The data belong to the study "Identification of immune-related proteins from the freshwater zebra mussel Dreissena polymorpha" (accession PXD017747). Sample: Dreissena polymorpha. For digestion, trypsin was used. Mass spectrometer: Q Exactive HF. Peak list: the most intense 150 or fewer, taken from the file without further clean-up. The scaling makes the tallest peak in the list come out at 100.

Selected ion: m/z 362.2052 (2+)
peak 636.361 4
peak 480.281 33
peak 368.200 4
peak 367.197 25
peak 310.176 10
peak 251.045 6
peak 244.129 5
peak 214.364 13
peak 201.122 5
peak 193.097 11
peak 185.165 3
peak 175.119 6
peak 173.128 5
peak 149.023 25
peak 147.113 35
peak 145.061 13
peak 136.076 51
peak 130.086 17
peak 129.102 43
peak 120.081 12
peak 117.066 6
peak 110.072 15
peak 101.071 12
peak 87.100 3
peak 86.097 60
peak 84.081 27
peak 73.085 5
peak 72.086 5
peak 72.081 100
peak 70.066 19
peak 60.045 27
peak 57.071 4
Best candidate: SGVIGYK
Estimated confidence: firm, 99%
Runners-up: none in contention
Mods: none | Elemental formula: C33H54N8O10 | Theoretical neutral mass: 722.3963 Da | Error: -0.6 ppm | Bond coverage: 5 of 6 | Protein match: Calx-beta domain-containing protein (DPMN_033043, A0A9D4M330) | Taxon: Dreissena polymorpha | Order not fixed by the main ion series: S1-G2
Peak labels: immonium V = 72.081, immonium L/I = 86.097, immonium Y = 136.076, y1-18 = 129.102, y1 = 147.113, y4 = 480.281, a1 = 60.045, immonium K-17 = 84.081, y3 = 367.197, y1-17 = 130.086, b2 = 145.061, y2 = 310.176, a2 = 117.066, b3 = 244.129, immonium V M+1 = 73.085, y3 M+1 = 368.200, immonium L/I M+1 = 87.100